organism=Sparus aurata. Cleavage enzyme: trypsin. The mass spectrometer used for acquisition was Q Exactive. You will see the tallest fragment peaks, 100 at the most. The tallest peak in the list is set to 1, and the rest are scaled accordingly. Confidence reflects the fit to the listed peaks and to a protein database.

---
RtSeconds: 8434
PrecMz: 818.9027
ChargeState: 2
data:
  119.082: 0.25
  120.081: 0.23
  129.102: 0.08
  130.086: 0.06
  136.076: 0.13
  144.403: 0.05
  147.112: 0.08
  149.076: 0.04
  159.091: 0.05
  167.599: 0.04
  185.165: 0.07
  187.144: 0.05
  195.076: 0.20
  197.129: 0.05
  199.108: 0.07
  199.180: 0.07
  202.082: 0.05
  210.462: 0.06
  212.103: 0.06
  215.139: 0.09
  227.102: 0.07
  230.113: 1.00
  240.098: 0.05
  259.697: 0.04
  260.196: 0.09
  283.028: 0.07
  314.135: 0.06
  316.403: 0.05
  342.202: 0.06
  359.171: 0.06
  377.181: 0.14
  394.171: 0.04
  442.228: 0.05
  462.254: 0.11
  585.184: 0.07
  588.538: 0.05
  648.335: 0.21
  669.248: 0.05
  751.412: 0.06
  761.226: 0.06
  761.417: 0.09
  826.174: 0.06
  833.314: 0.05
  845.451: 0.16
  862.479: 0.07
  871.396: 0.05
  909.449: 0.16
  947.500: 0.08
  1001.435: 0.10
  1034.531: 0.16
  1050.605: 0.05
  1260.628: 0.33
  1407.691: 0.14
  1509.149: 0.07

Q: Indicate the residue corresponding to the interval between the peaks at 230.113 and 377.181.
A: The residue mass of phenylalanine (F) is 147.068, which matches the gap of 147.068.

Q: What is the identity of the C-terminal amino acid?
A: Lysine (K)

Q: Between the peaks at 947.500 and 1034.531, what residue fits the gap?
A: Gap 87.031: serine (S), residue mass 87.032.

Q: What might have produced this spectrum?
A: TQFPESWLWSDIK (almost certain)

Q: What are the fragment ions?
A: 120.081 -> Imm-F, 129.102 -> y1-H2O, 130.086 -> y1-NH3, 147.112 -> y1, 159.091 -> Imm-W, 199.108 -> int. PE-CO, 212.103 -> b2-H2O, 227.102 -> int. PE, 230.113 -> b2, 260.196 -> y2, 314.135 -> int. PES, 359.171 -> b3-H2O, 377.181 -> b3, 462.254 -> y4, 648.335 -> y5, 761.417 -> y6, 947.500 -> y7, 1034.531 -> y8, 1260.628 -> y10, 1407.691 -> y11

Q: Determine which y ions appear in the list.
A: y1, y2, y4, y5, y6, y7, y8, y10 and y11.

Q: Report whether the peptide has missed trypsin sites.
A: The peptide contains none.

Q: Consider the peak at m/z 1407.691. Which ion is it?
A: m/z 1407.691, ion y11, the last 11 residues (FPESWLWSDIK), charge 1+.